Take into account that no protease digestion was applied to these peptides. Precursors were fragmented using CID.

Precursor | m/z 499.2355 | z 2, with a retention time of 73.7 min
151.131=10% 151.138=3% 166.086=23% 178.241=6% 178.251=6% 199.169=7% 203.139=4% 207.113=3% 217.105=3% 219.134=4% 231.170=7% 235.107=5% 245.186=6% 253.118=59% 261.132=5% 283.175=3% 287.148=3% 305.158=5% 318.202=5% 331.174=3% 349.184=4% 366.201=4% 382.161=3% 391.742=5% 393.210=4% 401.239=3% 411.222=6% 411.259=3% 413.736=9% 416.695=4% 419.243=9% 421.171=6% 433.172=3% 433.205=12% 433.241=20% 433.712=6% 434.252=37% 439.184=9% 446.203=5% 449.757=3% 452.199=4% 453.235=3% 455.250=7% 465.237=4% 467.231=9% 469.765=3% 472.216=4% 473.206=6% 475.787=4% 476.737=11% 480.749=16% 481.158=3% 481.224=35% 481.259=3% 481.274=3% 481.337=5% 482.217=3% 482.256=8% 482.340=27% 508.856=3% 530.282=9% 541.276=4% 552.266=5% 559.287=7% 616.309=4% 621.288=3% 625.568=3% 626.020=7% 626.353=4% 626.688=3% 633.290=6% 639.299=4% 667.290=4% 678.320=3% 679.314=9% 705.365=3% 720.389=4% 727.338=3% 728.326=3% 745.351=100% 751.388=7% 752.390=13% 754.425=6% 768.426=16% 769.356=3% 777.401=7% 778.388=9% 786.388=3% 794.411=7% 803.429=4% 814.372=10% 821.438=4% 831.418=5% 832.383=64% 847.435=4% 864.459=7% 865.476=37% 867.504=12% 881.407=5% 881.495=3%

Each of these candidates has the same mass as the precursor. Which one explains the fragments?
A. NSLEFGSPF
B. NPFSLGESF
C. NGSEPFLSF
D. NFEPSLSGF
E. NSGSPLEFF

Option B, NPFSLGESF.

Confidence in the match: 0.99
Annotation: 166.086 (y(1)); 235.107 (y(2)-H2O); 253.118 (y(2)); 331.174 (a(3)); 382.161 (y(3)); 421.171 (y(4)-H2O); 439.184 (y(4)); 446.203 (b(4)); 541.276 (b(5)-H2O); 552.266 (y(5)); 559.287 (b(5)); 616.309 (b(6)); 621.288 (y(6)-H2O); 639.299 (y(6)); 727.338 (b(7)-H2O); 728.326 (b(7)-NH3); 745.351 (b(7)); 814.372 (b(8)-H2O); 832.383 (b(8))